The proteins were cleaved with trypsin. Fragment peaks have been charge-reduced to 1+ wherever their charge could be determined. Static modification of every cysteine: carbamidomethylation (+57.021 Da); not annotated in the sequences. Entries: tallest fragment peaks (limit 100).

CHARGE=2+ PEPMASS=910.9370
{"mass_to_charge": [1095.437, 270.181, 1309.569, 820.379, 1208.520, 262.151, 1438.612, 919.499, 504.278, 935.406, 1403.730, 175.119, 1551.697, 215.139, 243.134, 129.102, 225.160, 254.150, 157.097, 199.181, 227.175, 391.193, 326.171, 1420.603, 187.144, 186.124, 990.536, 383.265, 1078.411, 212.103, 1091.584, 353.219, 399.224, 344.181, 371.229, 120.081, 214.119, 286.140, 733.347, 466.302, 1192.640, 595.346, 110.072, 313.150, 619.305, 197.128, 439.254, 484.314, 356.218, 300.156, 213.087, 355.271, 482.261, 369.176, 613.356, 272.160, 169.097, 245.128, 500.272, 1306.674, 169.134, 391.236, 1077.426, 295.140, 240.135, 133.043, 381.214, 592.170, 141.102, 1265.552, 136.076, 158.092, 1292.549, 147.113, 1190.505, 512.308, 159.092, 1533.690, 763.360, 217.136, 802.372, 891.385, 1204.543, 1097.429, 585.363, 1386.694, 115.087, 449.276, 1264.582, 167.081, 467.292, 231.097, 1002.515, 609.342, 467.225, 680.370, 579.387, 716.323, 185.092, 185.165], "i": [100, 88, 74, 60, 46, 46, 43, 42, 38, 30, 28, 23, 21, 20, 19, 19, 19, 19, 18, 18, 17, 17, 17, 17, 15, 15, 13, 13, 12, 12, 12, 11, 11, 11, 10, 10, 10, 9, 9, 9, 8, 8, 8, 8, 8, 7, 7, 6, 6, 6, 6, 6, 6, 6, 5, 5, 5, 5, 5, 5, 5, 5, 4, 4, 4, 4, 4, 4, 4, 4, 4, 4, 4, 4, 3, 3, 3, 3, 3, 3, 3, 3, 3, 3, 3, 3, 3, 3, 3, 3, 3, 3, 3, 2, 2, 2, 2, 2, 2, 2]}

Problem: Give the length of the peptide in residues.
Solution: The peptide is 16 residues long.

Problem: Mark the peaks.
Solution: 175.12 (y1), 262.15 (y2), 391.19 (y3), 504.28 (y4), 619.31 (y5), 733.35 (y6), 820.38 (y7), 935.41 (y8), 1095.44 (y9), 1208.52 (y10), 1309.57 (y11), 1438.61 (y12), 1551.70 (y13), 157.10 (b2), 270.18 (b3), 383.27 (b4), 512.31 (b5), 613.36 (b6), 158.09 (y1-NH3), 716.32 (y6-NH3), 802.37 (y7-H2O), 1077.43 (y9-H2O), 1078.41 (y9-NH3), 1190.51 (y10-H2O), 1292.55 (y11-NH3), 1420.60 (y12-H2O), 1533.69 (y13-H2O), 595.35 (b6-H2O), 129.10 (a2), 355.27 (a4), 484.31 (a5), 585.36 (a6), 187.14 (internal-TI-CO), 197.13 (internal-TI-H2O), 199.18 (internal-IL-CO), 213.09 (internal-ET-H2O), 215.14 (internal-TI), 227.18 (internal-IL), 231.10 (internal-ET), 243.13 (internal-LE), 326.17 (internal-LET-H2O), 344.18 (internal-LET), 356.22 (internal-ILE), 133.04 (immonium C(cam))

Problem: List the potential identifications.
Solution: GVILETICDSNDIESR
Assignment confidence: confident, 99%
Other possibilities: nothing close

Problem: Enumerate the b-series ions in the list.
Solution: b2, b3, b4, b5 and b6.

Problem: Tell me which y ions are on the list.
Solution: y1, y2, y3, y4, y5, y6, y7, y8, y9, y10, y11, y12 and y13.

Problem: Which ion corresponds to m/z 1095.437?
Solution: The annotation at m/z 1095.437 is y9, which stands for the last 9 residues (CDSNDIESR), charge 1+.